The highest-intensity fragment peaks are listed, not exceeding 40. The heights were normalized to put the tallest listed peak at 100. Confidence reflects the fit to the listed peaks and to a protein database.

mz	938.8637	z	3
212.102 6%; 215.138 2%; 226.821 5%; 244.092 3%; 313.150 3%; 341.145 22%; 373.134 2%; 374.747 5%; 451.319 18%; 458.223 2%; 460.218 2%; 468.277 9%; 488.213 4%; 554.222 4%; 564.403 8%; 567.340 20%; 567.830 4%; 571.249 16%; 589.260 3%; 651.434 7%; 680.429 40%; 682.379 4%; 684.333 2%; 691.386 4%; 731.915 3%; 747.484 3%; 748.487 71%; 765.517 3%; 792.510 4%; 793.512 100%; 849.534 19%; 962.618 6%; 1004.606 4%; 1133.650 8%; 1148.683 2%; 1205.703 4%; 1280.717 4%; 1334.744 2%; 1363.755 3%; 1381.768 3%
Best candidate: [TMTpro]-YVILPNEFTVEGGELTPSLK[TMTpro]
Match confidence: 99%
Competing matches: -
Modifications: a TMTpro tag on the N-terminus and a TMTpro tag on K20 | Mass error: -0.7 ppm | Explained intensity: 87% | Bonds covered: 17 of 19 | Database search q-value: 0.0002 | Protein: Long-chain fatty-acid-CoA ligase (Bd3149, Q6MIK6) | Taxon: Bdellovibrio bacteriovorus | Observed mass: 2813.569 Da
Annotation: int. PN at 212.102 | int. LT at 215.138 | int. NE at 244.092 | int. PNE at 341.145 | int. EGGE at 373.134 | y4^2 at 374.747 | y1 at 451.319 | b1 at 468.277 | int. PNEF at 488.213 | y2 at 564.403 | b2 at 567.340 | int. PNEFT at 589.260 | y3 at 651.434 | b3 at 680.429 | y4 at 748.487 | a4 at 765.517 | b4 at 793.512 | y5 at 849.534 | y6 at 962.618 | b6 at 1004.606 | b7 at 1133.650 | y8 at 1148.683 | y9 at 1205.703 | b8 at 1280.717 | y10 at 1334.744 | b9-18 at 1363.755 | b9 at 1381.768

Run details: Sample species: Bdellovibrio bacteriovorus HD100. The sample: strain: HD100 and K-12 MG1655; material: cell pellet; genotype: wild type; medium: Ca/HEPES buffer. enzyme=trypsin. The mass spectrometer used for acquisition was Orbitrap Fusion Lumos.